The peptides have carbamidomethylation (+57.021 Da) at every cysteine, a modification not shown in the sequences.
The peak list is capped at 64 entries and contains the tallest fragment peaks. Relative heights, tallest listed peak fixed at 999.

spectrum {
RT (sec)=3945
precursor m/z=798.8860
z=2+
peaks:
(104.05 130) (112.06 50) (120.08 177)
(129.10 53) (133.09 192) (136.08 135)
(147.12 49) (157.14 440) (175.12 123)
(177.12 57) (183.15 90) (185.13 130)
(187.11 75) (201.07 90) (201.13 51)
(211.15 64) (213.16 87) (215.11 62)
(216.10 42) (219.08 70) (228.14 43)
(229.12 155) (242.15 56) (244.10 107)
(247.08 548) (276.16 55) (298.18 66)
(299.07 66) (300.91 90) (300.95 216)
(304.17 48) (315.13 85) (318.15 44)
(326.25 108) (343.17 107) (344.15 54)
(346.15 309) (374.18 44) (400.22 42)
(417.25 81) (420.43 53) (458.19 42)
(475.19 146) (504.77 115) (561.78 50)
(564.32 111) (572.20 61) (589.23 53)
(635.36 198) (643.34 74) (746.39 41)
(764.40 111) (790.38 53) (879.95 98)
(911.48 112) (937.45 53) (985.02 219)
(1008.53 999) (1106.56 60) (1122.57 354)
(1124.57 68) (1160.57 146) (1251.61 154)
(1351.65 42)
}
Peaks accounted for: {"175.12": "y1 +R", "304.17": "y2 +E", "417.25": "y3 +L", "564.32": "y4 +F", "635.36": "y5 +A", "764.40": "y6 +E", "911.48": "y7 +F", "1008.53": "y8 +P", "504.77": "y8(2+)", "1122.57": "y9 +N", "561.78": "y9(2+)", "1251.61": "y10 +E", "247.08": "b2 +MD", "346.15": "b3 +V", "475.19": "b4 +E", "589.23": "b5 +N", "400.22": "y3-NH3", "746.39": "y6-H2O", "572.20": "b5-NH3", "219.08": "a2", "318.15": "a3", "790.38": "parent-NH3(2+)", "187.11": "internal-DV-CO", "201.13": "internal-VE-CO", "215.11": "internal-DV", "216.10": "internal-EN-CO", "229.12": "internal-VE", "244.10": "internal-EN", "343.17": "internal-VEN", "344.15": "internal-DVE", "374.18": "internal-PFE", "104.05": "immonium M", "120.08": "immonium F"}
Putative IDs:
- MDVENPFEAFLER (99%)
Molecular formula: C71H105N17O23S | Precursor mass error: +17.8 ppm | Bond coverage: 11 of 12 | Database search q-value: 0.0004 | Order not shown by the fragments: M1-D2

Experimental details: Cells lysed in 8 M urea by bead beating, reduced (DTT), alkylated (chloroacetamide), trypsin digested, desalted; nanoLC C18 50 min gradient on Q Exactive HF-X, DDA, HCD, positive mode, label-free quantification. The digestion used trypsin. Spectra were acquired by HCD fragmentation; the instrument was Q Exactive HF-X.